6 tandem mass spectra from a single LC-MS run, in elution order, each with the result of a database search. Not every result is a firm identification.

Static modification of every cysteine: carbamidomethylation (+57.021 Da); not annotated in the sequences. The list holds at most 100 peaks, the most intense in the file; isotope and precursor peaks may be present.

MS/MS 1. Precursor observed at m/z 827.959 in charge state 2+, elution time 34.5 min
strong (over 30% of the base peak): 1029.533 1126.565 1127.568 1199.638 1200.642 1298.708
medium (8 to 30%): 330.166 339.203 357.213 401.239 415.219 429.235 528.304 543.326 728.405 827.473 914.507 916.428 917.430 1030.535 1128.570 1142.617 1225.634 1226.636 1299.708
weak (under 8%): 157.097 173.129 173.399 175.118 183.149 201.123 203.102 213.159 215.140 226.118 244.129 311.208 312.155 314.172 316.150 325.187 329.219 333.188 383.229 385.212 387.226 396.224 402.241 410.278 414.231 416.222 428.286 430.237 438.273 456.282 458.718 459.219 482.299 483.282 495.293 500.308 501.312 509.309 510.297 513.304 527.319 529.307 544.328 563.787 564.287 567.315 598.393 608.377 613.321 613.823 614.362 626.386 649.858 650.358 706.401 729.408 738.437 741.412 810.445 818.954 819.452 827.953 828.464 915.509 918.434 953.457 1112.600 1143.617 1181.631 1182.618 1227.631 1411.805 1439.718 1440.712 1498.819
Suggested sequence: GVSIVGIDSVNAPLSAR
Confidence: firm
Close rivals: none found
What each peak is:
y12	1199.638
y10	1029.533
y12+i	1200.642
y13	1298.708
b4-H2O	339.203
y7	728.405
y9	914.507
y5	543.326
y10+i	1030.535
y11	1142.617
y13+i	1299.708
b4	357.213
internal-IDSV	415.219
y6	614.362
b3	244.129
a5	428.286
y11+i	1143.617
b5	456.282
y13^2	649.858
internal-IDS	316.150
y9+i	915.509
b7-H2O	608.377
b5-H2O	438.273
b7	626.386
y7+i	729.408
b3-H2O	226.118
parent-H2O^2	818.954
a4	329.219
b6	513.304
b12	1112.600
internal-NAPL	396.224
y1	175.118
y5+i	544.328
b2	157.097
y3	333.188
a7	598.393
y13^2+i	650.358
parent-H2O^2+i	819.452
b8	741.412
y12-NH3	1182.618
internal-IDSV+i	416.222
b6-H2O	495.293
y12-H2O	1181.631
y14^2	706.401
internal-SI	201.123
internal-IV	213.159
internal-SI-CO	173.129
y15	1498.819

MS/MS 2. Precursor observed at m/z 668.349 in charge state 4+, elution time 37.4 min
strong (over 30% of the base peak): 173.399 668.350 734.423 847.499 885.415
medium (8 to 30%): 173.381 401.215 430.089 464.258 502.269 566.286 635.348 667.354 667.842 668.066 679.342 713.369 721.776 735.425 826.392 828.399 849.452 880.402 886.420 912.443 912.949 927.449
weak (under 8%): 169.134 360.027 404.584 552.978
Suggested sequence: IEHALAVLPPAGATTTEIGDFYVER
Confidence: good
Close rivals: none found
What each peak is:
parent^4	668.350
y7	885.415
b7	734.423
b8	847.499
y7+i	886.420
y5	713.369
y17^2+i	912.949
y17^2	912.443
b6	635.348
y4	566.286
b7+i	735.425
y6	828.399

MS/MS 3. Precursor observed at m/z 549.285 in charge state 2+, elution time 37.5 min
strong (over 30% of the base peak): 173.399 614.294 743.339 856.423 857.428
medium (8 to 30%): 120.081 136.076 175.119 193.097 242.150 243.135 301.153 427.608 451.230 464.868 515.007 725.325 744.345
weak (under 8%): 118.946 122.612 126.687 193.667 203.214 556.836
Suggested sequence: AGILEYFER
Confidence: firm
Close rivals: none found
What each peak is:
y5	743.339
y6	856.423
y4	614.294
y6+i	857.428
y5+i	744.345
b3	242.150
F immonium	120.081
y3	451.230
y5-H2O	725.325
y1	175.119
internal-LE	243.135
Y immonium	136.076

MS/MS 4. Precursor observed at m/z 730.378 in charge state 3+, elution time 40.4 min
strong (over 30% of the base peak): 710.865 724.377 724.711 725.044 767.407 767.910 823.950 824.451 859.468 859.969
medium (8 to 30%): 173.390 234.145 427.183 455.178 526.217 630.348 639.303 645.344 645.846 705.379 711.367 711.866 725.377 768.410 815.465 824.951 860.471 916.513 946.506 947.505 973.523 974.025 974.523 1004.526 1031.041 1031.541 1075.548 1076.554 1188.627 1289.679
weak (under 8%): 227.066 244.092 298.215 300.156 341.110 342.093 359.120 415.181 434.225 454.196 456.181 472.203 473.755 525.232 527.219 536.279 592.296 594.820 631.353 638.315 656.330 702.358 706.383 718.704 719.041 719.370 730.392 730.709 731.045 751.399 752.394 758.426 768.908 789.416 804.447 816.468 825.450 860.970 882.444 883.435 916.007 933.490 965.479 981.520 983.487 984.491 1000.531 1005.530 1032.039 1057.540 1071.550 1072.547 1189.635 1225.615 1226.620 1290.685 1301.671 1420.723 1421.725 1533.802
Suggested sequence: QDDLALLMTLEMGKPVAESK
Confidence: firm
Close rivals: none found
What each peak is:
parent-NH3^3	724.711
parent-H2O^3	724.377
y16^2+i	859.969
parent-NH3^3+i	725.044
y15^2	823.950
y14^2	767.407
y15^2+i	824.451
y14^2+i	767.910
y16^2	859.468
y13^2	710.865
b5-NH3	526.217
y13^2+i	711.367
y6	630.348
y8	815.465
b4-NH3	455.178
y10	1075.548
y15^2+2i	824.951
y16^2+2i	860.471
parent-NH3^3+2i	725.377
y9	946.506
y14^2+2i	768.410
y12^2	645.344
y18^2+i	974.025
y18^2	973.523
y2	234.145
y12	1289.679
y10+i	1076.554
b6-NH3	639.303
y13^2+2i	711.866
y11	1188.627
y12^2+i	645.846
y18^2+2i	974.523
y17^2+i	916.513
y9+i	947.505
y19^2	1031.041
y19^2+i	1031.541
b3	359.120
y8+i	816.468
y12+i	1290.685
y15^2+3i	825.450
y13	1420.723
y11^2	594.820
b6-H2O	638.315
b3-NH3	342.093
y17^2	916.007
y11+i	1189.635
y13+i	1421.725
b5-NH3+i	527.219
b2	244.092
y6+i	631.353
y16^2+3i	860.970
y4	434.225
b7-H2O	751.399
b8-H2O	882.444
y10-H2O	1057.540
b11-H2O	1225.615
y19^2+2i	1032.039
b9-H2O	983.487
y14^2+3i	768.908
internal-DLA	300.156
b5-H2O	525.232
b4	472.203
y9^2	473.755
b3-H2O	341.110
internal-LAL	298.215
b6	656.330
b2-NH3	227.066
b11-H2O+i	1226.620
b9-H2O+i	984.491
b8-NH3	883.435
y14	1533.802
y13-NH3^2	702.358
b4-NH3+i	456.181
b4-H2O	454.196
internal-DDLA	415.181

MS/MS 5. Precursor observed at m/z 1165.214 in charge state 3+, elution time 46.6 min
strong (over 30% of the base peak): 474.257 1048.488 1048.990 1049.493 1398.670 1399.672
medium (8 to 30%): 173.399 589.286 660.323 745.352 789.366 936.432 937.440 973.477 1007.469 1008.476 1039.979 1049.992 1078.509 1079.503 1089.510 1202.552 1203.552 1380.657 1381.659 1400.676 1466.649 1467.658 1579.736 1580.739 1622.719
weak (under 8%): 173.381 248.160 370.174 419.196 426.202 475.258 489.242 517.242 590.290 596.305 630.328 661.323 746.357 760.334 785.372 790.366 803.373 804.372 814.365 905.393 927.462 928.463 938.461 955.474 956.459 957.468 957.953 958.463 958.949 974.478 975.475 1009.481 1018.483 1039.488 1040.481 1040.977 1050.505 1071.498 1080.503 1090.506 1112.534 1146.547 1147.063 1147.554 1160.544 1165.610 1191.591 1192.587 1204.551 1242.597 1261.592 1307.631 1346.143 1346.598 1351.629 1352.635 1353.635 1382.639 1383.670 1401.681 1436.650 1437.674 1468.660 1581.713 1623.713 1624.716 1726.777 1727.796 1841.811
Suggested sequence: GVGQTTCVGIGGDPVPGTNFIDCLAAFEADPETK
Confidence: firm
Close rivals: none found
What each peak is:
y19^2+i	1048.990
b15	1398.670
y19^2+2i	1049.493
y19^2	1048.488
b15+i	1399.672
y4	474.257
y19^2+3i	1049.992
y10	1078.509
y9	1007.469
b15+2i	1400.676
y8	936.432
y13	1466.649
y7	789.366
y13+i	1467.658
b13	1202.552
y8+i	937.440
y9+i	1008.476
b10	973.477
y19-NH3^2	1039.979
y10+i	1079.503
y14	1579.736
b15-H2O	1380.657
y6	660.323
y14+i	1580.739
b15-H2O+i	1381.659
y5	589.286
b13+i	1203.552
y20-NH3^2	1089.510
internal-PGTNF	517.242
y19-NH3^2+i	1040.481
y12	1351.629
b10+i	974.478
b8	803.373
y4+i	475.258
y11	1191.591
internal-PGTNFI	630.328
y7+i	790.366
y19-H2O^2	1039.488
y13+2i	1468.660
y12+i	1352.635
b15+3i	1401.681
y10+2i	1080.503
b10-H2O	955.474
y12+2i	1353.635
b8+i	804.372
b5-NH3	426.202
b8-H2O	785.372
b10-NH3	956.459
y26^2	1346.143
y21^2	1146.547
b13+2i	1204.551
b10+2i	975.475
y2	248.160
y9+2i	1009.481
internal-AAFE	419.196
y6+i	661.323
y11+i	1192.587
y11^2	596.305
y19-NH3^2+2i	1040.977
b10-NH3+i	957.468
internal-PGTN	370.174
y5+i	590.290

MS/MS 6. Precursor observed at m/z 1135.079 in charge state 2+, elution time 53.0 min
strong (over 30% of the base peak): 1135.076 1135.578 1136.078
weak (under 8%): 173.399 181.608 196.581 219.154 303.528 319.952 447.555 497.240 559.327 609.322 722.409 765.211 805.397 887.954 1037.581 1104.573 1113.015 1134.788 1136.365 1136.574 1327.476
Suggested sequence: [Gln->pyro-Glu]-QALAEIISQVEALDMDEVRR
Confidence: tentative
Close rivals: none found
What each peak is:
parent^2+i	1135.578
parent^2	1135.076
parent^2+2i	1136.078
parent^2+3i	1136.574
y6	805.397
b7	722.409
y4	559.327
b6	609.322

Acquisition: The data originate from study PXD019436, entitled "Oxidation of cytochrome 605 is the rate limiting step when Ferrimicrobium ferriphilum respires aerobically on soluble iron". The biological material was derived from Ferrimicrobium acidiphilum DSM 19497. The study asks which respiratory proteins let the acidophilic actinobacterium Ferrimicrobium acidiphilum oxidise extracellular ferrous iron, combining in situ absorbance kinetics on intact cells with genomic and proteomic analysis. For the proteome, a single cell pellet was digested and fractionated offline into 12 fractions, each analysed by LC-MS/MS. Sample details: run type: fraction series; strain: DSM 19497; material: cells; fraction: basic reverse phase fraction 11. Digestion of the proteins employed trypsin. The peptide ions were fragmented by HCD; the mass spectrometer was Orbitrap Fusion.